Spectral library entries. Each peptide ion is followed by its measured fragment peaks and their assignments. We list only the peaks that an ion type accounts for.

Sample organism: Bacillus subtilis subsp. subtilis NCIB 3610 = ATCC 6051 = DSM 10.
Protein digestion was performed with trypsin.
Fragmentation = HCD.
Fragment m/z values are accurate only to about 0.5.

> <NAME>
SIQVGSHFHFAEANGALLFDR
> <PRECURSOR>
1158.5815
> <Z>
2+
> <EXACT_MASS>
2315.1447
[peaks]
201.06 | 0.09 (b2)
290.12 | 0.09 (y2)
329.24 | 0.41 (b3)
428.23 | 0.09 (b4)
437.17 | 0.16 (y3)
485.09 | 0.05 (b5)
550.18 | 0.13 (y4)
572.23 | 0.06 (b6)
663.28 | 0.15 (y5)
664.40 | 0.08 (y5 isotope)
691.26 | 0.16 (b7-H2O)
709.30 | 0.27 (b7)
710.31 | 0.12 (b7 isotope)
731.07 | 0.08 (y13++)
791.34 | 0.11 (y7)
804.47 | 0.05 (y14++)
856.25 | 0.30 (b8)
873.35 | 0.31 (y15++)
905.34 | 0.10 (y8)
945.44 | 0.30 (y17++)
965.41 | 0.09 (a9)
976.49 | 0.29 (y9)
993.39 | 0.16 (b9)
994.92 | 0.73 (y18++)
1105.51 | 0.13 (y10)
1150.41 | 1.00 (prec-NH3++)
1176.58 | 0.32 (y11)
P(correct): 0.99

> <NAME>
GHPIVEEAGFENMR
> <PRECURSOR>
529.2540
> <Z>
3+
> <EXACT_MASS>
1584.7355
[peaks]
203.13 | 0.37 (b4++)
306.14 | 0.16 (y2)
377.14 | 0.20 (a4 or y6++)
405.17 | 0.24 (b4)
420.17 | 0.56 (y3)
421.09 | 0.16 (y3 isotope)
504.21 | 0.33 (b5)
505.27 | 0.15 (b5 isotope)
549.14 | 0.90 (y4)
550.12 | 0.35 (y4 isotope)
633.18 | 0.41 (b6)
696.28 | 0.44 (y5)
697.29 | 0.18 (y5 isotope)
753.24 | 1.00 (y6)
754.30 | 0.58 (y6 isotope)
762.26 | 0.35 (b7)
824.28 | 0.29 (y7)
825.35 | 0.16 (y7 isotope)
890.32 | 0.15 (b9)
P(correct): 0.99

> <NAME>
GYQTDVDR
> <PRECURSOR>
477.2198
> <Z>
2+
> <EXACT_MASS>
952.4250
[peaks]
221.17 | 0.26 (b2)
290.14 | 0.27 (y2)
331.06 | 0.05 (b3-H2O)
389.16 | 0.40 (y3)
390.28 | 0.04 (y3 isotope)
433.11 | 0.03 (b4-NH3)
504.19 | 0.36 (y4)
505.18 | 0.05 (y4 isotope)
605.21 | 1.00 (y5)
606.26 | 0.19 (y5 isotope)
715.23 | 0.24 (y6-H2O)
716.27 | 0.40 (y6-NH3)
717.32 | 0.06 (y6-NH3 isotope)
733.27 | 0.70 (y6)
734.29 | 0.17 (y6 isotope)
P(correct): 0.99

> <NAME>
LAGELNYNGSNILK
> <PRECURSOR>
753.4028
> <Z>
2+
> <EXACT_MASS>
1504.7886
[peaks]
242.11 | 0.74 (b3)
260.18 | 0.54 (y2)
343.16 | 0.44 (a4)
355.24 | 0.13 (y3-H2O)
371.14 | 0.67 (b4)
372.07 | 0.24 (b4 isotope)
373.09 | 0.26 (y3 or y7++)
456.25 | 0.22 (a5)
484.18 | 0.11 (b5)
487.27 | 0.24 (y4)
574.28 | 0.12 (y5)
581.17 | 0.11 (b6-NH3)
598.13 | 0.11 (b6)
631.33 | 0.69 (y6)
632.29 | 0.21 (y6 isotope)
745.31 | 0.93 (y7)
746.30 | 0.29 (y7 isotope)
908.34 | 0.75 (y8)
909.45 | 0.20 (y8 isotope)
1022.40 | 1.00 (y9)
1023.44 | 0.34 (y9 isotope)
1118.48 | 0.09 (y10-NH3)
1135.54 | 0.57 (y10)
1136.67 | 0.27 (y10 isotope)
P(correct): 0.99